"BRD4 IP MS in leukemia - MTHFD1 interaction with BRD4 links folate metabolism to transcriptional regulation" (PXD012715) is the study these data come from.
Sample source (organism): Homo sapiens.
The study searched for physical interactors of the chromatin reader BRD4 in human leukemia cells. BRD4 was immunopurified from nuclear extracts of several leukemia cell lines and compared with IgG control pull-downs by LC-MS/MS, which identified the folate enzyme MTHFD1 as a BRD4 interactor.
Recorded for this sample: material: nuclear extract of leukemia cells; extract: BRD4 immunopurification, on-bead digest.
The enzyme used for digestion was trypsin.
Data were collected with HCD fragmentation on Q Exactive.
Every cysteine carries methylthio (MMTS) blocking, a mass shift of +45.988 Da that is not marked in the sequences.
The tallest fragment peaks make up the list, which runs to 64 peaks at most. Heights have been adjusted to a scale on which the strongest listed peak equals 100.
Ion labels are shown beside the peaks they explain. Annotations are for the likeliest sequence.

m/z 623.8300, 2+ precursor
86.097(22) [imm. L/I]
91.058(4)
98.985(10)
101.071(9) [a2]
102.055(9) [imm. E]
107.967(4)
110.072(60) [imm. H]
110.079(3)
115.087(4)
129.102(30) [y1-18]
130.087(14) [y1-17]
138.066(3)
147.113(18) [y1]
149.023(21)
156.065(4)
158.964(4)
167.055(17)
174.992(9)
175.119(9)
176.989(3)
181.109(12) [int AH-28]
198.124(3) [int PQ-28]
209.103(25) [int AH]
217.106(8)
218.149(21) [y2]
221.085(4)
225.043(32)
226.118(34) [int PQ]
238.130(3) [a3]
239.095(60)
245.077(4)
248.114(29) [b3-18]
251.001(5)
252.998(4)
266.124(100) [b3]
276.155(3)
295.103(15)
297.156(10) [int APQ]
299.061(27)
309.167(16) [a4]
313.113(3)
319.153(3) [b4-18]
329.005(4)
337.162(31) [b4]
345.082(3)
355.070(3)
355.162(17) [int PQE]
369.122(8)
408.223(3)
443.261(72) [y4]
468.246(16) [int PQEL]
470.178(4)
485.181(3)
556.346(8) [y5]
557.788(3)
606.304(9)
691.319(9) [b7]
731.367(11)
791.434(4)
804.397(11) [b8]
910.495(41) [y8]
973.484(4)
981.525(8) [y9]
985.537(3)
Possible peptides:
1) GAHAPQELPQAK [0.99]
PTMs: none
Monoisotopic mass: 1245.6466 Da
Matched intensity: 66%
Bond coverage: 6 of 11
Species: Homo sapiens
Neutral mass: 1245.645 Da
Residues whose order the peaks leave open: G1-H3, P5-E7, P9-Q10